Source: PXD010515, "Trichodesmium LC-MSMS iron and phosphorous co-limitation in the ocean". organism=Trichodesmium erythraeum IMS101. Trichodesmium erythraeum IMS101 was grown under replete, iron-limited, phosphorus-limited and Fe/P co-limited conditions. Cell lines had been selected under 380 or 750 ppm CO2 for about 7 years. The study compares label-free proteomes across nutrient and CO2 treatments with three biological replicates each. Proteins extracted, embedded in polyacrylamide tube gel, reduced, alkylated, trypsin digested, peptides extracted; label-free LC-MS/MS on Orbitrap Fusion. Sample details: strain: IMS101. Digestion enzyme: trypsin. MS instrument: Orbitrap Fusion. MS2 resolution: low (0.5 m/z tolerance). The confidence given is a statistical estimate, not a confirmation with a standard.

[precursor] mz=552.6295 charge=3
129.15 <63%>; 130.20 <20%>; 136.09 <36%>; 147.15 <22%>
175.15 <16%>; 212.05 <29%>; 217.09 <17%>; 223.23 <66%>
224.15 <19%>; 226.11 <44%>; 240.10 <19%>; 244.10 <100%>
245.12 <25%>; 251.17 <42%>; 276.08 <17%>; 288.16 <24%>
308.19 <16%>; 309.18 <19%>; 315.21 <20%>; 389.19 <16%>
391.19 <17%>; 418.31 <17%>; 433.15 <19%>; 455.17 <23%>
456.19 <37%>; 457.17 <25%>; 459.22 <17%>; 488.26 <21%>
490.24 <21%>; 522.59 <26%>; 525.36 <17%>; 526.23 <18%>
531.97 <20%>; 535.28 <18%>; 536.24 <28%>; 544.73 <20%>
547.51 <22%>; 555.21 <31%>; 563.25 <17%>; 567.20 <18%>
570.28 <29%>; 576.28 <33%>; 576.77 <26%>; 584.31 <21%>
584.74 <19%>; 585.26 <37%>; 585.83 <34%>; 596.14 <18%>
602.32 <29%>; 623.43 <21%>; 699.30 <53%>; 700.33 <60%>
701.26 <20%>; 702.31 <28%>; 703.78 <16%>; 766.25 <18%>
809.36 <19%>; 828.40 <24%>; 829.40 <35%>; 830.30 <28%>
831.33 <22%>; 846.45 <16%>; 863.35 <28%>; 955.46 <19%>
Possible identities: {"HIGM[Oxidation]VFQKPNPFPK": "99%"}
Mods: oxidation on M4
Chemical formula: C78H118N20O18S
Matched intensity: 37%
Species: Trichodesmium erythraeum
Precursor neutral mass: 1654.867 Da
Stretches of unproven order: H1-I2, V5-F6
Fragment matches:
129.15 <63%> y(1)-H2O; 130.20 <20%> n/a; 136.09 <36%> n/a; 147.15 <22%> y(1)
175.15 <16%> n/a; 212.05 <29%> n/a; 217.09 <17%> n/a; 223.23 <66%> a(2)
224.15 <19%> n/a; 226.11 <44%> y(2)-H2O; 240.10 <19%> n/a; 244.10 <100%> y(2)
245.12 <25%> n/a; 251.17 <42%> b(2); 276.08 <17%> n/a; 288.16 <24%> n/a
308.19 <16%> b(3); 309.18 <19%> n/a; 315.21 <20%> n/a; 389.19 <16%> n/a
391.19 <17%> y(3); 418.31 <17%> n/a; 433.15 <19%> n/a; 455.17 <23%> b(4)
456.19 <37%> n/a; 457.17 <25%> n/a; 459.22 <17%> n/a; 488.26 <21%> y(4)
490.24 <21%> n/a; 522.59 <26%> n/a; 525.36 <17%> n/a; 526.23 <18%> a(5)
531.97 <20%> n/a; 535.28 <18%> n/a; 536.24 <28%> b(5)-H2O; 544.73 <20%> n/a
547.51 <22%> n/a; 555.21 <31%> n/a; 563.25 <17%> n/a; 567.20 <18%> n/a
570.28 <29%> n/a; 576.28 <33%> n/a; 576.77 <26%> n/a; 584.31 <21%> y(5)-H2O
584.74 <19%> b(10)++; 585.26 <37%> n/a; 585.83 <34%> n/a; 596.14 <18%> n/a
602.32 <29%> y(5); 623.43 <21%> n/a; 699.30 <53%> y(6); 700.33 <60%> n/a
701.26 <20%> n/a; 702.31 <28%> n/a; 703.78 <16%> n/a; 766.25 <18%> n/a
809.36 <19%> n/a; 828.40 <24%> n/a; 829.40 <35%> b(7); 830.30 <28%> n/a
831.33 <22%> n/a; 846.45 <16%> n/a; 863.35 <28%> n/a; 955.46 <19%> y(8)